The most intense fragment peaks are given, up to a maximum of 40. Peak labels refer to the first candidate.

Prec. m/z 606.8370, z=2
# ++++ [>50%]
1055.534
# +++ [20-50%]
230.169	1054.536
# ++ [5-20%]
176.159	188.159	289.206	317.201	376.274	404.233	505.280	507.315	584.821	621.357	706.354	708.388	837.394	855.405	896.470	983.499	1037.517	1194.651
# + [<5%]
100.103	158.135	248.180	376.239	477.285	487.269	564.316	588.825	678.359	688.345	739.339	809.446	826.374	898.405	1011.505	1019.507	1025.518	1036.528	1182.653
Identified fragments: intact tag 230.169; y1 376.274; b5 706.354; b1 317.201; y6 896.470; y4 708.388; y2 507.315; b2 404.233; b6 837.394; b3 505.280; y3 621.357; a1 289.206; a2 376.239; a5 678.359; a3 477.285; b5-H2O 688.345; b3-H2O 487.269
What it could be: {"(+229.16)-SSTSNMK(+229.16)": 0.99}
Modified residues: a TMT 6/10/11-plex tag on the N-terminus and a TMT 6/10/11-plex tag on K7
Molecular formula: C44[13C]8H91N11[15N]2O17S
Calculated mass: 1211.6586 Da
Precursor error: +0.7 ppm
Share of listed intensity explained: 40%
Bond coverage: 6 of 6
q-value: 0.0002
Organism: Nematostella vectensis
Precursor neutral mass: 1211.659 Da

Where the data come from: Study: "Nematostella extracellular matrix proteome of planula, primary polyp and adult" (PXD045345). Biological source: Nematostella vectensis. Sample conditions: material: decellularized mesoglea (extracellular matrix). For digestion, trypsin was used. Spectra were acquired on Q Exactive.